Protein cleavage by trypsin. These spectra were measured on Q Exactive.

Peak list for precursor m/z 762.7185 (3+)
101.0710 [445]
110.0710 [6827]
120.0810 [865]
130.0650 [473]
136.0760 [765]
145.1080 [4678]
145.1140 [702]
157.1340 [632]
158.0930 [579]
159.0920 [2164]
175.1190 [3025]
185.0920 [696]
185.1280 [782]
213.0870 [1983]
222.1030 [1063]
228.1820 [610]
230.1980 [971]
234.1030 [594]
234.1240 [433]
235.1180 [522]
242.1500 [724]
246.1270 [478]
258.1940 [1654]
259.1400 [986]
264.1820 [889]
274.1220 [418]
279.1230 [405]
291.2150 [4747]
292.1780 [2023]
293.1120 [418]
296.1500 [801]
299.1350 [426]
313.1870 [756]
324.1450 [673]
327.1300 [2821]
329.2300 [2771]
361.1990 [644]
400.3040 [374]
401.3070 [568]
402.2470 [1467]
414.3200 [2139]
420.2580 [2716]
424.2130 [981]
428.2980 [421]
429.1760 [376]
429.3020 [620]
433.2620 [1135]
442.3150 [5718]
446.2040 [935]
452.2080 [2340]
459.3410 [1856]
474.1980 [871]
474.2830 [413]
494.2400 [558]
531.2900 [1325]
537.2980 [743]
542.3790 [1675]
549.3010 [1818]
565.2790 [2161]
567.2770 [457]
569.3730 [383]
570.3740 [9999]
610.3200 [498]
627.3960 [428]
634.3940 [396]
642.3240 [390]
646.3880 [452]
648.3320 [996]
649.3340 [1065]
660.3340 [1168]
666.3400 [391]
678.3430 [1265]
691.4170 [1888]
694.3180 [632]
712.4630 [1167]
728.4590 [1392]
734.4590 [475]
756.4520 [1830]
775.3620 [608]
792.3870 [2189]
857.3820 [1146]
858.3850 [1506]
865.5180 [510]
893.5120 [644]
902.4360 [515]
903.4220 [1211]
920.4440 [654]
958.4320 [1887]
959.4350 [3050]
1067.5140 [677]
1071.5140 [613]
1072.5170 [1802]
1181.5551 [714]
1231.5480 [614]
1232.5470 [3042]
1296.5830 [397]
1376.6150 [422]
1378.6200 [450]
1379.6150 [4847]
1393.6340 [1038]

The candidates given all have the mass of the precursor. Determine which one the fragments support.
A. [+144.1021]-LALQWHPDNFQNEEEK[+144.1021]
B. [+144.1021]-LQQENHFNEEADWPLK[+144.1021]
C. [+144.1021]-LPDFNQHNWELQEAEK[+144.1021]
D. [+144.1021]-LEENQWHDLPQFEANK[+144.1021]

Choice A, [+144.1021]-LALQWHPDNFQNEEEK[+144.1021].

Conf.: secure, 99%
Fragment matches:
101.0710  imm. Q
110.0710  imm. H
120.0810  imm. F
145.1080  intact tag
157.1340  AL-CO internal
159.0920  imm. W
185.0920  PD-CO internal
185.1280  AL internal
213.0870  PD internal
230.1980  a1
235.1180  HP internal
242.1500  LQ internal
258.1940  b1
291.2150  y1
296.1500  WH-CO internal
313.1870  ALQ internal
324.1450  WH internal
327.1300  PDN internal
329.2300  b2
402.2470  y2-H2O
414.3200  a3
420.2580  y2
442.3150  b3
452.2080  y6-NH3(2+)
474.1980  PDNF internal
531.2900  y3-H2O
542.3790  a4
549.3010  y3
570.3740  b4
610.3200  b9(2+)
660.3340  y4-H2O
678.3430  y4
728.4590  a5
756.4520  b5
775.3620  y5-NH3
792.3870  y5
865.5180  a6
893.5120  b6
902.4360  y6-H2O
903.4220  y6-NH3
920.4440  y6
1067.5140  y7
1181.5551  y8
1296.5830  y9
1376.6150  y10-NH3
1393.6340  y10